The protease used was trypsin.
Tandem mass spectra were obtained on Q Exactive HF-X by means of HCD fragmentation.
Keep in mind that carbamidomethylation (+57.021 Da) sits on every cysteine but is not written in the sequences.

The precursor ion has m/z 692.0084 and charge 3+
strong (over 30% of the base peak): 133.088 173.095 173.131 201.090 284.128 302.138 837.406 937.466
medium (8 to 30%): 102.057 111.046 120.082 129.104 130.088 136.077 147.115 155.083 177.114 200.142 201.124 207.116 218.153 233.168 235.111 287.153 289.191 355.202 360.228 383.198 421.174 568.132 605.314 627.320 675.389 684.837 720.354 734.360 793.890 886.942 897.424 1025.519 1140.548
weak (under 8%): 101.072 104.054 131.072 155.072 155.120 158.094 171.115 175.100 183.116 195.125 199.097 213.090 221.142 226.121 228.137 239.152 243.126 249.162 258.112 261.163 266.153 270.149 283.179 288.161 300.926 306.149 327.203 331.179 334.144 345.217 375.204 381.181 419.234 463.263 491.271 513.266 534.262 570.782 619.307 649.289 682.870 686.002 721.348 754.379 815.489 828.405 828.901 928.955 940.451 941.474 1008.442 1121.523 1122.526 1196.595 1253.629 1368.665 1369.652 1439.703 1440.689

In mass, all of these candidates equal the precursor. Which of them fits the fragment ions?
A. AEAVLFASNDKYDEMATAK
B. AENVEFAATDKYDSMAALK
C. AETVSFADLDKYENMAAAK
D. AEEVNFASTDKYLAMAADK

C, i.e. AETVSFADLDKYENMAAAK. b and y ion matches: 4 for A, 3 for B, 24 for C and 3 for D.

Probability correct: 99%
Matched peaks: 147.115 (y1); 218.153 (y2); 289.191 (y3); 360.228 (y4); 491.271 (y5); 605.314 (y6); 734.360 (y7); 897.424 (y8); 1025.519 (y9); 513.266 (y9++); 1140.548 (y10); 570.782 (y10++); 1253.629 (y11); 627.320 (y11++); 1368.665 (y12); 684.837 (y12++); 1439.703 (y13); 720.354 (y13++); 793.890 (y14++); 837.406 (y15++); 886.942 (y16++); 937.466 (y17++); 201.090 (b2); 302.138 (b3); 129.104 (y1-H2O); 130.088 (y1-NH3); 200.142 (y2-H2O); 201.124 (y2-NH3); 828.405 (y15-H2O++); 928.955 (y17-NH3++); 284.128 (b3-H2O); 383.198 (b4-H2O); 173.095 (a2); 686.002 (p-H2O+++); 207.116 (int. SF-CO); 235.111 (int. SF); 270.149 (int. TVS-H2O); 288.161 (int. TVS); 306.149 (int. SFA); 334.144 (int. FAD); 421.174 (int. SFAD); 102.057 (immonium E); 104.054 (immonium M); 120.082 (immonium F); 136.077 (immonium Y); 828.901 (y15-H2O++ isotope)